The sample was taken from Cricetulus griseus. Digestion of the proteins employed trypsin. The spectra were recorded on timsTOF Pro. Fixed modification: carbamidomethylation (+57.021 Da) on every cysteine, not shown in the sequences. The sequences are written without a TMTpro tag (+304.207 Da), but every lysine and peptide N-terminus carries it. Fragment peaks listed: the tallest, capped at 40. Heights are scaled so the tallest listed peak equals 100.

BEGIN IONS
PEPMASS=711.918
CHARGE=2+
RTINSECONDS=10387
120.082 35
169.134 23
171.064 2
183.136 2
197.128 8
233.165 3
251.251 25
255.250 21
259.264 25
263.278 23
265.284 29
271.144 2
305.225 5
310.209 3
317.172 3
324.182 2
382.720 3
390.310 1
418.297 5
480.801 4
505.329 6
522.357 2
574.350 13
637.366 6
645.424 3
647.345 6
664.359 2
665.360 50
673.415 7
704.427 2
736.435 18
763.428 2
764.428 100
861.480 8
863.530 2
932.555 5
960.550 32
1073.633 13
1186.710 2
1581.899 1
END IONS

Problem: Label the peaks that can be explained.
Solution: 418.297 b1 | 505.329 b2 | 665.360 b3 | 764.428 b4 | 861.480 b5 | 960.550 b6 | 1073.633 b7 | 1186.710 b8 | 647.345 b3-18 | 637.366 a3 | 736.435 a4 | 932.555 a6 | 169.134 int VP-28 | 197.128 int VP | 310.209 int PVL | 120.082 immonium F

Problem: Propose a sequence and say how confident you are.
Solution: LSCVPVLIFA
Confidence in the match: 99%

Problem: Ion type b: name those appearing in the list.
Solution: b1, b2, b3, b4, b5, b6, b7 and b8.

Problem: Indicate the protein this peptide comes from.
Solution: ADP-ribosylation factor-like protein 3 (Arl3, G3I757), residues 116 to 125; number of other genes with the same peptide: 1.